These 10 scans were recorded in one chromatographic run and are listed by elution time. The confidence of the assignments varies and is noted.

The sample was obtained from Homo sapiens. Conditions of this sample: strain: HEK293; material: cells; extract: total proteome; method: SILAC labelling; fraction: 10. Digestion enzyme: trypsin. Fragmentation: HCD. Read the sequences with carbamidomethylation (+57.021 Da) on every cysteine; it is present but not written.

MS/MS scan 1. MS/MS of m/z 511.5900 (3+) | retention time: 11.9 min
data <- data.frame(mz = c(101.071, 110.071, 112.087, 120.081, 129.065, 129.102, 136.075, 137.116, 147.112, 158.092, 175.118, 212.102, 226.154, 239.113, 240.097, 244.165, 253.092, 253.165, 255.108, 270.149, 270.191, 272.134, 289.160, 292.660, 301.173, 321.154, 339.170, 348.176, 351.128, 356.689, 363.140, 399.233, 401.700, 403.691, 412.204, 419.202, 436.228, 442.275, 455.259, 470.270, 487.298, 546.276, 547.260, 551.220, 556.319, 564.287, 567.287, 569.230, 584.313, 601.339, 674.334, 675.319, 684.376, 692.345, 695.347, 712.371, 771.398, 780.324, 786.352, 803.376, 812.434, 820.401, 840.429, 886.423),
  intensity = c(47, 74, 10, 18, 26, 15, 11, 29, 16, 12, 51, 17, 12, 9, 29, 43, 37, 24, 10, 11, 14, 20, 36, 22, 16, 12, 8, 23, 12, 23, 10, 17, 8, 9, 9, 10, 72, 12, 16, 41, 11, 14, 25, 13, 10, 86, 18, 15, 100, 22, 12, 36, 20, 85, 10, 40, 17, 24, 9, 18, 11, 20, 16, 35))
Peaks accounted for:
175.118 → y1 +R
289.160 → y2 +N
436.228 → y3 +F
564.287 → y4 +Q
692.345 → y5 +Q
820.401 → y6 +Q
270.191 → b2 +LR
399.233 → b3 +E
470.270 → b4 +A
584.313 → b5 +N
292.660 → b5 2+
712.371 → b6 +Q
356.689 → b6 2+
840.429 → b7 +Q
158.092 → y1-NH3
272.134 → y2-NH3
419.202 → y3-NH3
546.276 → y4-H2O
547.260 → y4-NH3
675.319 → y5-NH3
803.376 → y6-NH3
253.165 → b2-NH3
695.347 → b6-NH3
348.176 → b6-NH3 2+
412.204 → b7-NH3 2+
442.275 → a4
556.319 → a5
684.376 → a6
812.434 → a7
101.071 → Imm-Q
112.087 → Imm-R-NH3
120.081 → Imm-F
Sequences that fit:
#1 LREANQQQQFNR as its M+1 isotope, probability 90%
Intensity explained: 61%

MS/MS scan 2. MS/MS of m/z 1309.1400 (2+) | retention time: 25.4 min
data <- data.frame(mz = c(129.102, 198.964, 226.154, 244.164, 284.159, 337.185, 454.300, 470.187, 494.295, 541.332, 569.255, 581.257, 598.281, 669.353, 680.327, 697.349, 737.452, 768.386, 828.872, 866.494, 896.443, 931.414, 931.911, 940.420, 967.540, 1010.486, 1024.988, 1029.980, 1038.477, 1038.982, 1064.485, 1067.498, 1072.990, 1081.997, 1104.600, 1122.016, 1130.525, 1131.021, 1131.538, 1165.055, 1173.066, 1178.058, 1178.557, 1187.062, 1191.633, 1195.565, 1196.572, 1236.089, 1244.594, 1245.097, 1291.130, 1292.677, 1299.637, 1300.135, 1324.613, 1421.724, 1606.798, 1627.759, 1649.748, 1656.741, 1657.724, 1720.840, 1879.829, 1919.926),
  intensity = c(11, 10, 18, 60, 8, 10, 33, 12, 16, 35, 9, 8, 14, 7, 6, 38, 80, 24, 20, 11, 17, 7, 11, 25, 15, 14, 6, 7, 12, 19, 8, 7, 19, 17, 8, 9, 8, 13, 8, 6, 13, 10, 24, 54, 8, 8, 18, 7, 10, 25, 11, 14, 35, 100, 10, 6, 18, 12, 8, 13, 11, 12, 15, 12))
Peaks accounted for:
244.164 → y2 +PK
454.300 → y4 +PI
541.332 → y5 +S
737.452 → y7 +PV
866.494 → y8 +E
967.540 → y9 +T
1104.600 → y10 +H
1191.633 → y11 +S
1292.677 → y12 +T
1421.724 → y13 +E
1606.798 → y16 +GGA
1720.840 → y17 +N
1919.926 → y19 +AQ
1131.538 → y22 2+ +NEV
1244.594 → y24 2+ +PE
226.154 → b2 +KP
598.281 → b5 +ENE
697.349 → b6 +V
768.386 → b7 +A
896.443 → b8 +Q
1010.486 → b9 +N
1067.498 → b10 +G
1195.565 → b12 +GA
1324.613 → b13 +E
1649.748 → b16 +TSH
1879.829 → b18 +TE
940.420 → b18 2+
1038.477 → b20 2+ +PV
1081.997 → b21 2+ +S
1130.525 → b22 2+ +P
1187.062 → b23 2+ +I
129.102 → y1-H2O
1236.089 → y24-NH3 2+
337.185 → b3-H2O
581.257 → b5-NH3
680.327 → b6-NH3
931.414 → b18-H2O 2+
931.911 → b18-NH3 2+
1072.990 → b21-H2O 2+
1122.016 → b22-NH3 2+
1178.058 → b23-H2O 2+
669.353 → a6
1299.637 → precursor-H2O 2+
1300.135 → precursor-NH3 2+
284.159 → int. PVS
470.187 → int. PENE
494.295 → int. PVSPI
569.255 → int. PENEV
1038.982 → b20 2+ iso1
1131.021 → b22 2+ iso1
1178.557 → b23-H2O 2+ iso1
1196.572 → b12 iso1
1245.097 → y24 2+ iso1
Sequences that fit:
#1 KPENEVAQNGGAETSHTEPVSPIPK as its M+1 isotope, probability 90%
Intensity explained: 90%

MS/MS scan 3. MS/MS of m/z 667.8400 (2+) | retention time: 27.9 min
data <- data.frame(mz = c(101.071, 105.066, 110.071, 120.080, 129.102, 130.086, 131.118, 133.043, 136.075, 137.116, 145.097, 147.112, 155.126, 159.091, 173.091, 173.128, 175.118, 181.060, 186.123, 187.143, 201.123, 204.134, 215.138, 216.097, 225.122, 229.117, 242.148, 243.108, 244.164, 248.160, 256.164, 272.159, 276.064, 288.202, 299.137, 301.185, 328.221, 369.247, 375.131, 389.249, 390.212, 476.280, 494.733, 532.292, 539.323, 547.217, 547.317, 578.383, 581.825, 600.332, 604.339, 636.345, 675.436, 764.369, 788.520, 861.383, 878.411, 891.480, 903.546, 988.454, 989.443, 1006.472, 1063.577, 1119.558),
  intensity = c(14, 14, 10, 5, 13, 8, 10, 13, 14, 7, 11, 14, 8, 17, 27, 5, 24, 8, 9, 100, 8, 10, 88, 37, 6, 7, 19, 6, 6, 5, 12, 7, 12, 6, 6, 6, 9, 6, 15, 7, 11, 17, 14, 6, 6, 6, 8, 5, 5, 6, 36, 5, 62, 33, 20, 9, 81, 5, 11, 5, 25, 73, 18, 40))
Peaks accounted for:
175.118 → y1 +R
288.202 → y2 +I
389.249 → y3 +T
476.280 → y4 +S
547.317 → y5 +A
604.339 → y6 +G
764.369 → y7 +C
878.411 → y8 +N
1006.472 → y9 +Q
1119.558 → y10 +I
215.138 → b2 +TL
328.221 → b3 +I
861.383 → y8-NH3
988.454 → y9-H2O
989.443 → y9-NH3
494.733 → y9-H2O 2+
187.143 → a2
216.097 → int. GAS
242.148 → int. IQ
243.108 → int. QN
101.071 → Imm-Q
133.043 → Imm-C(cam)
Sequences that fit:
#1 TLIQNCGASTIR as its M+1 isotope, probability 90%
Intensity explained: 59%

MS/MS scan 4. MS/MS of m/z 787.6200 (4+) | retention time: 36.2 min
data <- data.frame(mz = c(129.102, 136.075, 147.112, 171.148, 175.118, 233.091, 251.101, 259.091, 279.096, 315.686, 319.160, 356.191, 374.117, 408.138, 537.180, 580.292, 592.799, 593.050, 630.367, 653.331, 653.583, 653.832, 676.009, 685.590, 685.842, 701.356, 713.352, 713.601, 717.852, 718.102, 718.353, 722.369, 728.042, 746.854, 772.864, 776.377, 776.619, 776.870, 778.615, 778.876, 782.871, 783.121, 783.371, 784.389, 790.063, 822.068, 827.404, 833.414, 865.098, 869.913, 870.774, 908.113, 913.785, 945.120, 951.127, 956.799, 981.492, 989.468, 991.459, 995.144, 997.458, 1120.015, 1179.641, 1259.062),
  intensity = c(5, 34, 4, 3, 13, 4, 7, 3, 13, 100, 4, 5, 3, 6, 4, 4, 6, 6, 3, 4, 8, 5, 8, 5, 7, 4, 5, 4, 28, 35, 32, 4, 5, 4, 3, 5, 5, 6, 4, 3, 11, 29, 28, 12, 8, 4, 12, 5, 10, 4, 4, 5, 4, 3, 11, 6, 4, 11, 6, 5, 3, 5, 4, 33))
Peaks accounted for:
175.118 → y1 +R
630.367 → y5
315.686 → y5 2+
580.292 → y11 2+
701.356 → y13 2+ +LE
676.009 → y18 3+
728.042 → y19 3+ +R
790.063 → y21 3+ +GE
870.774 → y23 3+ +LE
913.785 → y24 3+ +E
685.590 → y24 4+
956.799 → y25 3+ +E
717.852 → y25 4+
995.144 → y26 3+ +D
279.096 → b2 +YD
408.138 → b3 +E
537.180 → b4 +E
1259.062 → b22 2+
991.459 → b26 3+
251.101 → a2
782.871 → precursor-H2O 4+
783.121 → precursor-NH3 4+
259.091 → int. EE
374.117 → int. DEE
136.075 → Imm-Y
685.842 → y24 4+ iso1
718.102 → y25 4+ iso1
718.353 → y25 4+ iso2
783.371 → precursor-NH3 4+ iso1
Sequences that fit:
#1 YDEELEGERPHSFRLEQGGTADGLRER as its M+1 isotope, probability 85%
Intensity explained: 70%

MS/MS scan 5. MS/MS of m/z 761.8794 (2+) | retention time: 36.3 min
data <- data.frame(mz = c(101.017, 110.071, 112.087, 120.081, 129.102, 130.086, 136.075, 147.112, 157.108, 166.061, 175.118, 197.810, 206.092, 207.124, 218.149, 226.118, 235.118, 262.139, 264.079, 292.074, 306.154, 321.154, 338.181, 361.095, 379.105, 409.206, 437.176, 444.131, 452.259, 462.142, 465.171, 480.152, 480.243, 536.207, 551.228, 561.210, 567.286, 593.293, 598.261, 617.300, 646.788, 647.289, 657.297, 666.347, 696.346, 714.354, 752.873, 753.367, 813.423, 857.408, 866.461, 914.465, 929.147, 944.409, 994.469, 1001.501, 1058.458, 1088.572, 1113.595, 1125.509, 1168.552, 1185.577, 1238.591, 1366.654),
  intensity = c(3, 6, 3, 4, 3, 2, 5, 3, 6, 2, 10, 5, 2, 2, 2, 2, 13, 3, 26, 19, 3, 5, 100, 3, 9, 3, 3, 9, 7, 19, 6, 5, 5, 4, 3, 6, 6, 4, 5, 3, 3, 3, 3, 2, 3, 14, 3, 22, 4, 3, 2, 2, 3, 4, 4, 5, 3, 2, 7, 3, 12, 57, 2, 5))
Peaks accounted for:
175.118 → y1 +R
338.181 → y2 +Y
657.297 → y5 +FGD
857.408 → y7 +SL
994.469 → y8 +H
1125.509 → y9 +M
1238.591 → y10 +L
1366.654 → y11 +Q
666.347 → b5
866.461 → b7 +SL
1185.577 → b10 +FGD
593.293 → b10 2+
157.108 → y1-H2O
321.154 → y2-NH3
1168.552 → b10-NH3
752.873 → precursor-H2O 2+
753.367 → precursor-NH3 2+
110.071 → Imm-H
112.087 → Imm-R-NH3
120.081 → Imm-F
136.075 → Imm-Y
Sequences that fit:
#1 RQLMHSLFGDYR, probability 99%
Intensity explained: 52%

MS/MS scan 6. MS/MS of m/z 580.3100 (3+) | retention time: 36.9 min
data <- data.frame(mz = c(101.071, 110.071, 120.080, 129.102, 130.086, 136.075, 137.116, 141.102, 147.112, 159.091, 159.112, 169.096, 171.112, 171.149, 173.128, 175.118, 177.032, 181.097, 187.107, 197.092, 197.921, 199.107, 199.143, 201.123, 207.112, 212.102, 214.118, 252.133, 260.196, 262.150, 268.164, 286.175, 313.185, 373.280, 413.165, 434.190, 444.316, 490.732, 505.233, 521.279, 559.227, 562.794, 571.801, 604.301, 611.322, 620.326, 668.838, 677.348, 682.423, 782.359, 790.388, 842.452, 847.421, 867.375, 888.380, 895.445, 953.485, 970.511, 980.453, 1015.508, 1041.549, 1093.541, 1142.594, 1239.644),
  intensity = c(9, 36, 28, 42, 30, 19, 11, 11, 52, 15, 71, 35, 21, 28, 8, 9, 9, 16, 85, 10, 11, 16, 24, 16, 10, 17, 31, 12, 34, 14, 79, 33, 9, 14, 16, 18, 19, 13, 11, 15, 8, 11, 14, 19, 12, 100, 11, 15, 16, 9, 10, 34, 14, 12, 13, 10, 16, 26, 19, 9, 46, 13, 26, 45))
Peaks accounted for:
147.112 → y1 +K
260.196 → y2 +L
373.280 → y3 +L
444.316 → y4 +A
682.423 → y6 +TH
842.452 → y7 +C
970.511 → y8 +Q
1041.549 → y9 +A
521.279 → y9 2+
1142.594 → y10 +T
571.801 → y10 2+
1239.644 → y11 +P
620.326 → y11 2+
677.348 → y12 2+ +N
187.107 → b2 +VS
286.175 → b3 +V
129.102 → y1-H2O
130.086 → y1-NH3
953.485 → y8-NH3
562.794 → y10-H2O 2+
611.322 → y11-H2O 2+
668.838 → y12-NH3 2+
169.096 → b2-H2O
268.164 → b3-H2O
159.112 → a2
171.112 → int. PT-CO
171.149 → int. VV-CO
181.097 → int. PT-H2O
199.107 → int. PT
199.143 → int. VV
212.102 → int. NP
214.118 → int. VN
313.185 → int. VVN
101.071 → Imm-Q
110.071 → Imm-H
Sequences that fit:
#1 VSVVNPTAQCTHALLK as its M+1 isotope, probability 80%
#2 VSVVN(deam)PTAQCTHALLK, probability 10%
Deamidation and a 13C precursor both add about 1 Da.

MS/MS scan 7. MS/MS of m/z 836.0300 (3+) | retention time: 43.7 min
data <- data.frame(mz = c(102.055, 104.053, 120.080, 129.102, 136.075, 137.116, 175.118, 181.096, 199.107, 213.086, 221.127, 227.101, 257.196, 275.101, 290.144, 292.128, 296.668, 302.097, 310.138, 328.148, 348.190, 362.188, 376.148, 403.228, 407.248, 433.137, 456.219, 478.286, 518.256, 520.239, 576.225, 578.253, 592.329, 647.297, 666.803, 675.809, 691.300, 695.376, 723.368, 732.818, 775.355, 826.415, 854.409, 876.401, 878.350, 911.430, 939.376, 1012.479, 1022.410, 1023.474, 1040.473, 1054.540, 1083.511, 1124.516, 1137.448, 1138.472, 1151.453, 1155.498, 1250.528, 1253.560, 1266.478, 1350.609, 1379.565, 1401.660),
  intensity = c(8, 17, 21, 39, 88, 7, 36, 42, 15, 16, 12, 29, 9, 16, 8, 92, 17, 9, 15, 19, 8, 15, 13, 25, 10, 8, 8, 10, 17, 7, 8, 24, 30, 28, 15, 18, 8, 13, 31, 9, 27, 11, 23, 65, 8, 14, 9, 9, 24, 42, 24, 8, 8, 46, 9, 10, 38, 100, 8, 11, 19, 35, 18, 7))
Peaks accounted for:
175.118 → y1 +R
290.144 → y2 +D
403.228 → y3 +I
518.256 → y4 +D
647.297 → y5 +E
775.355 → y6 +Q
876.401 → y7 +T
1023.474 → y8 +F
1124.516 → y9 +T
1253.560 → y10 +E
1350.609 → y11 +P
675.809 → y11 2+
407.248 → b3 +RHL
478.286 → b4 +A
592.329 → b5 +N
296.668 → b5 2+
723.368 → b6 +M
362.188 → b6 2+
854.409 → b7 +M
911.430 → b8 +G
456.219 → b8 2+
1040.473 → b9 +E
1155.498 → b10 +D
578.253 → b10 2+
691.300 → b12 2+ +PE
666.803 → y11-H2O 2+
1138.472 → b10-NH3
732.818 → b13-H2O 2+
695.376 → a6
826.415 → a7
1012.479 → a9
199.107 → int. PE-CO
213.086 → int. DP
227.101 → int. PE
302.097 → int. GED
310.138 → int. PET-H2O
328.148 → int. PET
433.137 → int. MGED
102.055 → Imm-E
104.053 → Imm-M
120.080 → Imm-F
Sequences that fit:
#1 RHLANMMGEDPETFTQEDIDR as its M+1 isotope, probability 90%
Intensity explained: 64%

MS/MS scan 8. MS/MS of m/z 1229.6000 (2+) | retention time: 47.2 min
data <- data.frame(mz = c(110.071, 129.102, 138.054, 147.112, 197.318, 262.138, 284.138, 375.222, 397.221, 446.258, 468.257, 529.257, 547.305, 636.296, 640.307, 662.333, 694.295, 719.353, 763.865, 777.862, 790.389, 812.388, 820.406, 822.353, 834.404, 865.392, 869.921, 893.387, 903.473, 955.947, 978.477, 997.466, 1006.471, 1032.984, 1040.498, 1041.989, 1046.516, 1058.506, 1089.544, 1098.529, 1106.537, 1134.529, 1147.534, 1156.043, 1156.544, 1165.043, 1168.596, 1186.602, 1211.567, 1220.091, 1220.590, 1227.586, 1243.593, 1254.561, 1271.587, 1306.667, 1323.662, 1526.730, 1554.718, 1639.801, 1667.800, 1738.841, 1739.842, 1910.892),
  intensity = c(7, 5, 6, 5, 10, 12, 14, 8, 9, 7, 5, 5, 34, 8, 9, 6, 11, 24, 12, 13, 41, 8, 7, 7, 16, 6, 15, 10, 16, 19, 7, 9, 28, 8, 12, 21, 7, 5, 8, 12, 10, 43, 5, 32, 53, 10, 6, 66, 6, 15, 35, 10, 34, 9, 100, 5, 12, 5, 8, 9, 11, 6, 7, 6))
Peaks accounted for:
147.112 → y1 +K
262.138 → y2 +D
375.222 → y3 +L
446.258 → y4 +A
547.305 → y5 +T
662.333 → y6 +D
719.353 → y7 +G
790.389 → y8 +A
903.473 → y9 +I
1089.544 → y10 +W
1186.602 → y11 +P
1323.662 → y12 +H
694.295 → b5
822.353 → b6 +Q
893.387 → b7 +A
1006.471 → b8 +L
1134.529 → b9 +Q
1271.587 → b10 +H
636.296 → b10 2+
1554.718 → b12 +PW
777.862 → b12 2+
1667.800 → b13 +I
834.404 → b13 2+
1738.841 → b14 +A
869.921 → b14 2+
1910.892 → b16 +GD
955.947 → b16 2+
1041.989 → b18 2+ +TA
1098.529 → b19 2+ +L
1156.043 → b20 2+ +D
129.102 → y1-H2O
1168.596 → y11-H2O
1254.561 → b10-NH3
997.466 → b17-H2O 2+
1032.984 → b18-H2O 2+
1147.534 → b20-NH3 2+
865.392 → a7
978.477 → a8
1106.537 → a9
1243.593 → a10
1526.730 → a12
1639.801 → a13
1220.091 → precursor-H2O 2+
1220.590 → precursor-NH3 2+
284.138 → int. PW
397.221 → int. PWI
468.257 → int. PWIA
640.307 → int. PWIAGD
110.071 → Imm-H
1156.544 → b20 2+ iso1
1739.842 → b14 iso1
Sequences that fit:
#1 RFTCEQALQHPWIAGDTALDK as its M+1 isotope, probability 90%
Intensity explained: 90%

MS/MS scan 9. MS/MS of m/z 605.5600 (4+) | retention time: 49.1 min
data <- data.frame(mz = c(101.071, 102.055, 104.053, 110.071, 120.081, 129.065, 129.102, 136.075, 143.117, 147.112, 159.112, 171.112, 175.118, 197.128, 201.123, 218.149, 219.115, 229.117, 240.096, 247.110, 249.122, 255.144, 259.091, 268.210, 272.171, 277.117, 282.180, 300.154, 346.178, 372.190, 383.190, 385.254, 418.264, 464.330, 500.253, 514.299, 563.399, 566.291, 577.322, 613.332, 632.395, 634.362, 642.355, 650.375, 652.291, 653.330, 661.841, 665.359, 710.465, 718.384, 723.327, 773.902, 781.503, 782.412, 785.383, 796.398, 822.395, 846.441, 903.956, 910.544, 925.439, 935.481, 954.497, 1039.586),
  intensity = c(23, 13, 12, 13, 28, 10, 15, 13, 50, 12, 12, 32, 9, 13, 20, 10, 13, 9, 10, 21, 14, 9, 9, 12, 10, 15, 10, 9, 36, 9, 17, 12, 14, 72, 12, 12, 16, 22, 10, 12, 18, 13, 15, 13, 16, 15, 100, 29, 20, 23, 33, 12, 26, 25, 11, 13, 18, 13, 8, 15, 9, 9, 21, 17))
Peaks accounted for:
175.118 → y1 +R
272.171 → y2 +P
385.254 → y3 +L
514.299 → y4 +E
642.355 → y5 +Q
954.497 → y8 +PSQ
661.841 → y11 2+ +PRD
718.384 → y12 2+ +I
782.412 → y13 2+ +Q
846.441 → y15 2+ +GA
903.956 → y16 2+ +D
247.110 → b2 +M(ox)V
346.178 → b3 +V
500.253 → b5 +PG
613.332 → b6 +L
785.383 → b8 +DG
255.144 → y2-NH3
653.330 → y11-NH3 2+
773.902 → y13-NH3 2+
282.180 → b3-CH4SO
219.115 → a2
383.190 → int. PGLD
101.071 → Imm-Q
102.055 → Imm-E
104.053 → Imm-M
Sequences that fit:
#1 M(ox)VVPGLDGAQIPRDPSQQELPR, probability 99%
Intensity explained: 40%

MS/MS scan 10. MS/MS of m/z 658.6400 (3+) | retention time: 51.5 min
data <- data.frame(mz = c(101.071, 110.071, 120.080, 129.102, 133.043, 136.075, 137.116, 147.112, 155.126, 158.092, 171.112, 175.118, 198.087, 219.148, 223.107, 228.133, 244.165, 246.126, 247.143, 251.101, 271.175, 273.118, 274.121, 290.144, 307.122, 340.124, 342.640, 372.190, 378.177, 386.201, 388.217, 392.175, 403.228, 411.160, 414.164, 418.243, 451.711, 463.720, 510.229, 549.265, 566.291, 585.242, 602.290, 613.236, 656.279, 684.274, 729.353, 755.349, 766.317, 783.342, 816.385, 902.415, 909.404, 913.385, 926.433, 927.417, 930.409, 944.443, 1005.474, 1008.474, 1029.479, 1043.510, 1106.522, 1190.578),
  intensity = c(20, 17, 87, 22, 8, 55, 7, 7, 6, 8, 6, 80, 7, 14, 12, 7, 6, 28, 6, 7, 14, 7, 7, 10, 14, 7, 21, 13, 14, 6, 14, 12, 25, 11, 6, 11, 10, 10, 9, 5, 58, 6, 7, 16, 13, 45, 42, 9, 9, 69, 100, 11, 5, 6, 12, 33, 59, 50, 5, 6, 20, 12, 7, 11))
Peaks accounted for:
175.118 → y1 +R
290.144 → y2 +D
403.228 → y3 +L
566.291 → y4 +Y
729.353 → y5 +Y
816.385 → y6 +S
944.443 → y7 +Q
1043.510 → y8 +V
1190.578 → y9 +F
274.121 → b2 +CL
613.236 → b5 +SDH
307.122 → b5 2+
684.274 → b6 +A
342.640 → b6 2+
783.342 → b7 +V
392.175 → b7 2+
930.409 → b8 +F
1029.479 → b9 +V
158.092 → y1-NH3
273.118 → y2-NH3
386.201 → y3-NH3
549.265 → y4-NH3
926.433 → y7-H2O
927.417 → y7-NH3
463.720 → y7-H2O 2+
133.043 → a1
246.126 → a2
585.242 → a5
656.279 → a6
755.349 → a7
902.415 → a8
171.112 → int. AV
219.148 → int. VF-CO
223.107 → int. SY-CO
228.133 → int. VQ
247.143 → int. VF
251.101 → int. SY
340.124 → int. SDH
411.160 → int. SDHA
414.164 → int. SYY
101.071 → Imm-Q
110.071 → Imm-H
120.080 → Imm-F
136.075 → Imm-Y
Sequences that fit:
#1 CLSDHAVFVQSYYLDR as its M+1 isotope, probability 90%
Intensity explained: 85%